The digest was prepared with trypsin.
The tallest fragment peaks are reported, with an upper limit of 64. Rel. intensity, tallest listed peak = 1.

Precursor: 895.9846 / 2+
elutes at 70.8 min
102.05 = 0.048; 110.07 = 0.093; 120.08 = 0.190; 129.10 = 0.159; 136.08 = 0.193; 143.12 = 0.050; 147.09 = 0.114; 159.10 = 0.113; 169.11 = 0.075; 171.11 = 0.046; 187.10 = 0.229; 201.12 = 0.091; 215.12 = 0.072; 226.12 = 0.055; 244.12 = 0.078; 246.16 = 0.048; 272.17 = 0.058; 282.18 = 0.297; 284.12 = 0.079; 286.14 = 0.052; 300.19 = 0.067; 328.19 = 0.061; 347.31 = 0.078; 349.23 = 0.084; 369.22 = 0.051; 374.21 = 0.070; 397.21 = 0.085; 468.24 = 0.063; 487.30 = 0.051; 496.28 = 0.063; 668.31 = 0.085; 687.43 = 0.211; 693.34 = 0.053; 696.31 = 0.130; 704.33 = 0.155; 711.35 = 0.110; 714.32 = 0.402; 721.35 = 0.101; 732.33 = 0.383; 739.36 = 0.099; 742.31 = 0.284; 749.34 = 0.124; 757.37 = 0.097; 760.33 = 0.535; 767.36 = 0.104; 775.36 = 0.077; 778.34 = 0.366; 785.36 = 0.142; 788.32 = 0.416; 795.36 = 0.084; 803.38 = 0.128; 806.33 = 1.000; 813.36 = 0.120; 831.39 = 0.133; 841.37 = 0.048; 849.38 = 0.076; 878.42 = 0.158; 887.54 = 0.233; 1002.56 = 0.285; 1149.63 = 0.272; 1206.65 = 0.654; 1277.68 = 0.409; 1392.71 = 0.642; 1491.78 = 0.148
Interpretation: VSIVDAGFDSISLLQAR 0.99
Chemical formula: C79H131N21O26; Calculated monoisotopic mass: 1789.9574 Da; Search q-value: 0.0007; Precursor neutral mass: 1789.955 Da
Explained peaks:
ion	m/z
y11	1206.65
y13	1392.71
y12	1277.68
b3-H2O	282.18
y9	1002.56
y10	1149.63
y8	887.54
F immonium	120.08
y14	1491.78
y3	374.21
b3	300.19
b5-H2O	496.28
int(IVD)	328.19
int(VDA)	286.14
y4	487.30
y2	246.16